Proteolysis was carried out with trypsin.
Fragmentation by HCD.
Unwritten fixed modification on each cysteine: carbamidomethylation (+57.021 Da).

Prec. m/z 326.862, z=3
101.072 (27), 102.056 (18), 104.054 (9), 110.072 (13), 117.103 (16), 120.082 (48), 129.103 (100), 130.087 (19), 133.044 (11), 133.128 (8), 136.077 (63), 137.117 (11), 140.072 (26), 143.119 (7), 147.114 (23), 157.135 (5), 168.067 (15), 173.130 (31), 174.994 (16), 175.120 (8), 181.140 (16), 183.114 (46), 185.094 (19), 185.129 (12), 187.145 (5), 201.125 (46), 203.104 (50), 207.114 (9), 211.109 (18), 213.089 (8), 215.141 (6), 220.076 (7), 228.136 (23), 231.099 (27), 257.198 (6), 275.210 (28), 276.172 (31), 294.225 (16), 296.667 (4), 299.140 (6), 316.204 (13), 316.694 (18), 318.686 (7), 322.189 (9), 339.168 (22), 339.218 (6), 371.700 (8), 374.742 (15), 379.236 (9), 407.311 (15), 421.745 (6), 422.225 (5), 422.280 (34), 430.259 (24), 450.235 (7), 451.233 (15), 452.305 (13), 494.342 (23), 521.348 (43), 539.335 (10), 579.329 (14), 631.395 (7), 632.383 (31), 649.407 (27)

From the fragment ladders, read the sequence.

Charge 3+ and m/z 326.862 put the neutral mass of the precursor at 977.564 Da.

Reading the y ions from the C-terminus, with water plus a proton (19.018) as the start:
y1 147.114: +128.096 = K
y2 275.210: +128.096 = K
y3 422.280: +147.070 = F
y4 521.348: +99.068 = V
y5 649.407: +128.059 = Q
From the final y ion to the full peptide (MH+): 329.16 = an unresolved gap

Result: {329.16}QVFKK, incomplete where a mass is shown.

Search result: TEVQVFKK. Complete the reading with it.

- TEV: calculated 329.159, observed 329.16
Peptide mass: 977.555 Da (calculated).

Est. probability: 99%
Identified fragments:
147.114 → y1
275.210 → y2
422.280 → y3
521.348 → y4
649.407 → y5
374.742 → y6^2
231.099 → b2
129.103 → y1-H2O
130.087 → y1-NH3
257.198 → y2-H2O
632.383 → y5-NH3
316.694 → y5-NH3^2
430.259 → y7-H2O^2
213.089 → b2-H2O
203.104 → a2
101.072 → immonium Q
102.056 → immonium E
120.082 → immonium F